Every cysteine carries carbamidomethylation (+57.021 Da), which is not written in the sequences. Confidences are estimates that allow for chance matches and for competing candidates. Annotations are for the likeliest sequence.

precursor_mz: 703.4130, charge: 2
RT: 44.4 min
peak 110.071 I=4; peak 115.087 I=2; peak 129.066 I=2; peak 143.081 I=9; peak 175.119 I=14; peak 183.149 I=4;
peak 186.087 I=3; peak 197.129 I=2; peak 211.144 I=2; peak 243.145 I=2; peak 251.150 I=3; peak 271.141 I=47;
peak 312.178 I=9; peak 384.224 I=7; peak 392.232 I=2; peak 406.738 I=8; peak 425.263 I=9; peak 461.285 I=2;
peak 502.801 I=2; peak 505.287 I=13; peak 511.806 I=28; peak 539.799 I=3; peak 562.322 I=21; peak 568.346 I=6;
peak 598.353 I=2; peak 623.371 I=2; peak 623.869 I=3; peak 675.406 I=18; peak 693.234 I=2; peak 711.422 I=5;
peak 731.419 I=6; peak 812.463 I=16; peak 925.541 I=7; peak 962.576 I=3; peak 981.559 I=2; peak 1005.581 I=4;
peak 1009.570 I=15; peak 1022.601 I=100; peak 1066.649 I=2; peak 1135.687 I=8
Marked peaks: 175.119: y1 | 312.178: y2 | 425.263: y3 | 562.322: y4 | 675.406: y5 | 812.463: y6 | 406.738: y6++ | 925.541: y7 | 1022.601: y8 | 511.806: y8++ | 1135.687: y9 | 568.346: y9++ | 143.081: b2 | 271.141: b3 | 384.224: b4 | 731.419: b7 | 981.559: b9 | 1005.581: y8-NH3 | 623.869: y10-NH3++ | 115.087: a2 | 243.145: a3 | 183.149: internal-LP-CO | 211.144: internal-LP | 251.150: internal-LH | 461.285: internal-LPLH | 110.071: imm H
Possible sequences:
* AAQLPLHLHLHR: very strong, 99%
Modifications: none
Chemical formula: C64H104N22O14
Intensity explained: 86%
Cleavages seen: 10 of 11
Source protein: Mitochondrial mRNA pseudouridine synthase RPUSD3 (RPUSD3, Q6P087)
Taxon: Homo sapiens
Precursor neutral mass: 1404.811 Da

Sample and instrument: The sample was prepared from Homo sapiens. Fragmentation = HCD.